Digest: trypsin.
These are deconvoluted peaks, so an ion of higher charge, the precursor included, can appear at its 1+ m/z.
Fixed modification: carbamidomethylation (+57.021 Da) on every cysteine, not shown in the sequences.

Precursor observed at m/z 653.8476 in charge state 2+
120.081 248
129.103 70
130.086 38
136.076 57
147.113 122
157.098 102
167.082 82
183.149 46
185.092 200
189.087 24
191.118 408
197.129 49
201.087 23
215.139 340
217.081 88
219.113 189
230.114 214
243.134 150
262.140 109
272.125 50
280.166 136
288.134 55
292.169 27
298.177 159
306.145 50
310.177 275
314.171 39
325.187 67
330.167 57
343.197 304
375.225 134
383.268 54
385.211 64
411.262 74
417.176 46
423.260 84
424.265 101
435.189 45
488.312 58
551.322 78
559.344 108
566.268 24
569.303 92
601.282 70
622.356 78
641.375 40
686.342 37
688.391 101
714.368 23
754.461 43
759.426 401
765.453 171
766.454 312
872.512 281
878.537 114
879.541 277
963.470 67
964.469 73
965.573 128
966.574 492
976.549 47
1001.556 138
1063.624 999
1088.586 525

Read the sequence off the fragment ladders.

The precursor is at m/z 653.8476, its charge is 2+, and its neutral mass is 1305.681 Da.

y ladder, read from the C-terminal end, beginning with water plus a proton (19.018):
y1 147.113: +128.095 = K
y2 262.140: +115.027 = D
y3 375.225: +113.085 = L/I
y4 488.312: +113.087 = L/I
y5 559.344: +71.032 = A
y6 688.391: +129.047 = E
y7 759.426: +71.035 = A
y8 872.512: +113.086 = L/I
y9 1001.556: +129.044 = E
y10 1088.586: +87.030 = S
The gap from the last y ion to the whole peptide (MH+) is 218.10, which corresponds to a mass that would fit A + F

The b-ion series, read from the N-terminus, with a start of 1.007 (one proton):
b2 219.113: +218.106 = a mass that would fit A + F
b3 306.145: +87.032 = S
b4 435.189: +129.044 = E

What the steps support is [gap 218.106]SELAEALLDK; they leave the rest open. L is written for L/I.

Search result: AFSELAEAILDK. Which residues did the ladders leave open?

218.106 Da is AF, whose residues add up to 218.106.
Peptide mass: 1305.682 Da (calculated).

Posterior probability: 99%
Assignments: 120.081 -> immonium F; 129.103 -> y1-H2O; 130.086 -> y1-NH3; 147.113 -> y1; 191.118 -> a2; 219.113 -> b2; 262.140 -> y2; 272.125 -> AEA internal; 288.134 -> b3-H2O; 306.145 -> b3; 314.171 -> ELA internal; 330.167 -> SEL internal; 375.225 -> y3; 385.211 -> LAEA internal; 417.176 -> b4-H2O; 435.189 -> b4; 488.312 -> y4; 559.344 -> y5; 688.391 -> y6; 759.426 -> y7; 872.512 -> y8; 1001.556 -> y9; 1088.586 -> y10